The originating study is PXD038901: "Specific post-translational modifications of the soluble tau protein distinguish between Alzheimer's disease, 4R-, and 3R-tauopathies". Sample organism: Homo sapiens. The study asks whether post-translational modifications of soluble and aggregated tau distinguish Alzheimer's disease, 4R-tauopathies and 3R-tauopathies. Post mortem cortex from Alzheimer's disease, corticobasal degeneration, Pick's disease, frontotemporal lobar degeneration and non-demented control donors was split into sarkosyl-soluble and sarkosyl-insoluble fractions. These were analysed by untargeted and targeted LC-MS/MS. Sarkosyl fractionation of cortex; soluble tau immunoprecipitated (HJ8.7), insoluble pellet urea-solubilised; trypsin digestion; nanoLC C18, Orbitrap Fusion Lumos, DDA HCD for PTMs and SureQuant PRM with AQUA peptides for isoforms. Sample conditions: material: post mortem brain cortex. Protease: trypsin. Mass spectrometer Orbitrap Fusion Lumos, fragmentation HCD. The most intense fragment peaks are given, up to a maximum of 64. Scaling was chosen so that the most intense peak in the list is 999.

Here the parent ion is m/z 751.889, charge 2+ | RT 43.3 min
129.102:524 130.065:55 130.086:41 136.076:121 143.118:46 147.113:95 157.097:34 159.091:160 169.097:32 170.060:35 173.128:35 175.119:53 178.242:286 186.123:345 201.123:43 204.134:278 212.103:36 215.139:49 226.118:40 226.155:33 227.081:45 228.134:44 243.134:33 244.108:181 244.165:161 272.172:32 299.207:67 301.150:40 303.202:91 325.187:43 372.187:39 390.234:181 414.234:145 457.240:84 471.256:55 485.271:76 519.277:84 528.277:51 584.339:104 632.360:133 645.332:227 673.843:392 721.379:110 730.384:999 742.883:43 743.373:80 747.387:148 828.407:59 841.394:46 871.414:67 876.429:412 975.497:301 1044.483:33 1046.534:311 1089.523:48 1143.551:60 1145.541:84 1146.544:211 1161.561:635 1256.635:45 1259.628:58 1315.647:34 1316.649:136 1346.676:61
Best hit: (+43.01)-LGKDAVEDLESVGK (90%)
PTMs: carbamylation on the N-terminus
Chemical formula: C63H107N17O25
Calculated monoisotopic mass: 1501.7624 Da
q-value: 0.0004
Protein: Dermcidin (DCD, P81605)
Position in protein: 83-96
Protein's organism: Homo sapiens
Ion assignments: a1 = 129.102, y1-NH3 = 130.086, y1 = 147.113, b1 = 157.097, a2 = 186.123, y2 = 204.134, internal LE-CO = 215.139, internal LE = 243.134, internal GKD = 301.150, y3 = 303.202, b3-NH3 = 325.187, internal GKDA = 372.187, y4 = 390.234, internal KDAV = 414.234, b4 = 457.240, y5 = 519.277, b5 = 528.277, y6 = 632.360, y12(2+) = 645.332, y13(2+) = 673.843, parent-H2O(2+) = 742.883, parent-NH3(2+) = 743.373, y7 = 747.387, b8 = 871.414, y8 = 876.429, y9 = 975.497, y10 = 1046.534, y11-H2O = 1143.551, y11 = 1161.561, y13 = 1346.676